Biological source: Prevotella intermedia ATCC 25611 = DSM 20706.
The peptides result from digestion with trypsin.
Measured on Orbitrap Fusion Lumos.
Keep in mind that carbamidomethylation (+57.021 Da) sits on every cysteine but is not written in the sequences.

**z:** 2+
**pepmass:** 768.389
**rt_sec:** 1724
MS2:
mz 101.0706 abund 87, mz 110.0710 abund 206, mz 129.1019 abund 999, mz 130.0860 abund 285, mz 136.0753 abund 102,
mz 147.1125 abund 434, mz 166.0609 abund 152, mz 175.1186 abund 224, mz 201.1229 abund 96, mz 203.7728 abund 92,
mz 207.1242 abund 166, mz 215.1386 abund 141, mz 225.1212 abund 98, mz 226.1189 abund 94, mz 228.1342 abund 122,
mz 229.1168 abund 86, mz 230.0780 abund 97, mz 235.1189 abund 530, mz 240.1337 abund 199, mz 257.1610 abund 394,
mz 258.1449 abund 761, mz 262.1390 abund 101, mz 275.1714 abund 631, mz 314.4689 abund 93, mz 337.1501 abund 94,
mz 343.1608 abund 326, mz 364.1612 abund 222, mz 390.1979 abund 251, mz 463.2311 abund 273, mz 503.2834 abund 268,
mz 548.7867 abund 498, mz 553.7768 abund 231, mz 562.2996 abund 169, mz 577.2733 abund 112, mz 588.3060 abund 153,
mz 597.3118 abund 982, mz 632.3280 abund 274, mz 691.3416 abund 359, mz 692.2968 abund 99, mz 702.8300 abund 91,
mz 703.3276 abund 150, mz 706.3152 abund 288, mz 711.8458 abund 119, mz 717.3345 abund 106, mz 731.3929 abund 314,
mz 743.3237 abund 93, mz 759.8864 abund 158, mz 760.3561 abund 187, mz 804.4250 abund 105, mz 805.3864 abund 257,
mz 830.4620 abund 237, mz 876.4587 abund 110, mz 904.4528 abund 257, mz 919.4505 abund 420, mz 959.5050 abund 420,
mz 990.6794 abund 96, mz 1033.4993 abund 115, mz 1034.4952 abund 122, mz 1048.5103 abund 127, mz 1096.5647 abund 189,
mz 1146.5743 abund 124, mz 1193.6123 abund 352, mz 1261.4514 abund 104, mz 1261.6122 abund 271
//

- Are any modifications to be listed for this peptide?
  No modifications to list.

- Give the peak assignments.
  imm. Q 101.0706, imm. H 110.0710, y(1)-H2O 129.1019, y(1)-NH3 130.0860, y(1) 147.1125, EV-CO internal 201.1229, PH-CO internal 207.1242, b(2) 228.1342, EV internal 229.1168, ND internal 230.0780, PH internal 235.1189, y(2)-H2O 257.1610, y(2)-NH3 258.1449, y(2) 275.1714, b(3) 343.1608, PHE internal 364.1612, y(3) 390.1979, PHEV internal 463.2311, y(4) 503.2834, y(9)(2+) 548.7867, PHEVV internal 562.2996, b(5) 577.2733, y(10)-H2O(2+) 588.3060, y(10)(2+) 597.3118, y(5) 632.3280, PHEVVE internal 691.3416, y(12)-NH3(2+) 703.3276, b(6) 706.3152, y(12)(2+) 711.8458, y(6) 731.3929, b(7) 805.3864, y(7) 830.4620, a(8) 876.4587, b(8) 904.4528, y(8) 959.5050, b(9) 1033.4993, b(9)+i 1034.4952, y(9) 1096.5647, b(10) 1146.5743, y(10) 1193.6123, b(11) 1261.6122

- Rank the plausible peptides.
  INDPHEVVELDQK
Conf.: 99%

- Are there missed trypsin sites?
  None were missed.

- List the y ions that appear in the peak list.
  y1, y2, y3, y4, y5, y6, y7, y8, y9, y10 and y12.

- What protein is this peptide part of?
  Small ribosomal subunit protein bS1 (hbp, Q8VUE2), residues 249 to 261; number of other genes with the same peptide: 3.

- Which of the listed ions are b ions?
  b2, b3, b5, b6, b7, b8, b9, b10 and b11.